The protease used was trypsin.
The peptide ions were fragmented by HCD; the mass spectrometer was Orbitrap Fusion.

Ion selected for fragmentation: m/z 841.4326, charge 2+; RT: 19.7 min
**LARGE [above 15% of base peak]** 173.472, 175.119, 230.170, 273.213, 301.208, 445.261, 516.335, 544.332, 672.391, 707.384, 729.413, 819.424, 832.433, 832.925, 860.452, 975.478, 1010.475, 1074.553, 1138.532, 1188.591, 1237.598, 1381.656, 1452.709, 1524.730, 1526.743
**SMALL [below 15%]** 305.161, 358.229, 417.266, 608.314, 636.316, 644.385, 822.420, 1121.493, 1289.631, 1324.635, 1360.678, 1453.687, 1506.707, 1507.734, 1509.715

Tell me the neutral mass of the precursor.
1680.851 Da, the result of (m/z minus 1.00728) times 2.

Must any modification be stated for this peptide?
Yes. Modification entry: a TMT 6/10/11-plex tag on the N-terminus.

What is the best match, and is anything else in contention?
[TMT6plex]-AGSVQGMDVNTAFR
Chance of being right: 0.99

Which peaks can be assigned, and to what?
{"975.478": "b8", "707.384": "y6", "230.170": "intact tag", "1381.656": "y13", "672.391": "b5", "175.119": "y1", "832.925": "prec-17^2+", "832.433": "prec-18^2+", "544.332": "b4", "1010.475": "y9", "445.261": "b3", "1138.532": "y10", "1074.553": "b9", "301.208": "b1", "860.452": "b7", "729.413": "b6", "273.213": "a1", "1237.598": "y11", "516.335": "a4", "1188.591": "b10", "305.161": "y2-17", "1507.734": "b13", "358.229": "b2", "1324.635": "y12", "822.420": "y7", "1360.678": "b12", "1289.631": "b11", "417.266": "a3", "608.314": "y5"}